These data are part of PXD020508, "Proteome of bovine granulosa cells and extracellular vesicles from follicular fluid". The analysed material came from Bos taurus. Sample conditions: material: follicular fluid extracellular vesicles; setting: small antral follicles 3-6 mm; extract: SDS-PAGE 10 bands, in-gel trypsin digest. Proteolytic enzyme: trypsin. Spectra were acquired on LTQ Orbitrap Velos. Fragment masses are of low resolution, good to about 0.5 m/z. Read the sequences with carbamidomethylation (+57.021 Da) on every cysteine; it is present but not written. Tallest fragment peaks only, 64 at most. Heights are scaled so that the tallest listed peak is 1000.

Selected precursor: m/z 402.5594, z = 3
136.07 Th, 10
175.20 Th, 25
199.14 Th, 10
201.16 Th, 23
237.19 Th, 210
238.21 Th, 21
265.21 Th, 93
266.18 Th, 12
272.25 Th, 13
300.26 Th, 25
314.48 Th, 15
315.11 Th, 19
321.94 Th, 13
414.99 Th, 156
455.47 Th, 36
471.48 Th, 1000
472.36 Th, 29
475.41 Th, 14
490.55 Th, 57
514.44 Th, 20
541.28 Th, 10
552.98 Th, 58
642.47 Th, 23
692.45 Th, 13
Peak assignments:
175.20 y1 +R
201.16 y3^2 +PE
514.44 y4 +I
642.47 y5 +K
414.99 y6^2 +W
471.48 y7^2 +I
552.98 y8^2 +Y
265.21 b2 +TY
692.45 b5 +IWK
237.19 a2
Potential peptides: {"TYIWKIPER": "99%"}
Elemental formula: C58H88N14O14
Mass error: -3.4 ppm
Explained intensity: 85%
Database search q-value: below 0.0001
From protein: ferroxidase (CP, A0AAA9T0U0)
Organism: Bos taurus
Residues the ladder does not order: P7-E8